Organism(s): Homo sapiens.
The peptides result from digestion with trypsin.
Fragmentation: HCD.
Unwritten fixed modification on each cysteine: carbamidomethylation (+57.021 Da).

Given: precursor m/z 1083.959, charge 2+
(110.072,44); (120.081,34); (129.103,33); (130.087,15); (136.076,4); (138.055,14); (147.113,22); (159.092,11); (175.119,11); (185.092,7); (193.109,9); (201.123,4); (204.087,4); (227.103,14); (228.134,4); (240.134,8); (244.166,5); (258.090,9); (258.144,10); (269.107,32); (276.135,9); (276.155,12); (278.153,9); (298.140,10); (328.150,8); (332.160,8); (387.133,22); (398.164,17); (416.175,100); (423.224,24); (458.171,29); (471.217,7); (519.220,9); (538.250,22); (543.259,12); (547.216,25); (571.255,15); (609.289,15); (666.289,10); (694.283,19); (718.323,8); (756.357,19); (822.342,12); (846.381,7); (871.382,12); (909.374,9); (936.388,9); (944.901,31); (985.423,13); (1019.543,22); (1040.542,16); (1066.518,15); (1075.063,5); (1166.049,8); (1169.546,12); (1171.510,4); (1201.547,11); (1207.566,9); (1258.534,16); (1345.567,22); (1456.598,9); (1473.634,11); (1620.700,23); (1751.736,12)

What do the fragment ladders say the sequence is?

Taking the precursor at m/z 1083.959 with its charge of 2+, we get a neutral mass of 2165.903 Da.

y ladder from the C-terminus, baseline water + proton = 19.018:
y1 147.113: +128.095 = K
y2 276.155: +129.042 = E
y3 423.224: +147.069 = F
y4 538.250: +115.026 = D
y5 609.289: +71.039 = A
y6 756.357: +147.068 = F
y7 871.382: +115.025 = D
y8 985.423: +114.041 = N
y9 1171.510: +186.087 = W
y10 1258.534: +87.024 = S
y11 1345.567: +87.033 = S
y12 1473.634: +128.067 = Q
y13 1620.700: +147.066 = F
y14 1751.736: +131.036 = M
Interval from the last y ion to the full peptide (MH+): 415.17 = a stretch that the mass alone does not identify

b series, read from the N-terminus, beginning at a proton (1.007):
b? 416.175: +415.168 = a stretch that the mass alone does not identify
b? 547.216: +131.041 = M
b? 694.283: +147.067 = F
b? 822.342: +128.059 = Q
b? 909.374: +87.032 = S

Combined: {415.168}MFQSSWNDFADFEK. These steps give only the mass of each gap.

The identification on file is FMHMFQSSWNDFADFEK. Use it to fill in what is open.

Gap 415.168 -> FMH (415.168)
The peptide's calculated mass is 2165.898 Da.

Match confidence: very strong
Fragment assignments: y1 (147.11); y2 (276.16); y3 (423.22); y4 (538.25); y5 (609.29); y6 (756.36); y7 (871.38); y8 (985.42); y9 (1171.51); y10 (1258.53); y11 (1345.57); y12 (1473.63); y13 (1620.70); y14 (1751.74); y15(2+) (944.90); b3 (416.18); b4 (547.22); b5 (694.28); b6 (822.34); b7 (909.37); y1-18 (129.10); y1-17 (130.09); y2-18 (258.14); y12-17 (1456.60); y15-17(2+) (936.39); b3-18 (398.16); a4 (519.22); a5 (666.29); int. MH (269.11); int. FQ (276.14); imm H (110.07); imm F (120.08); imm W (159.09)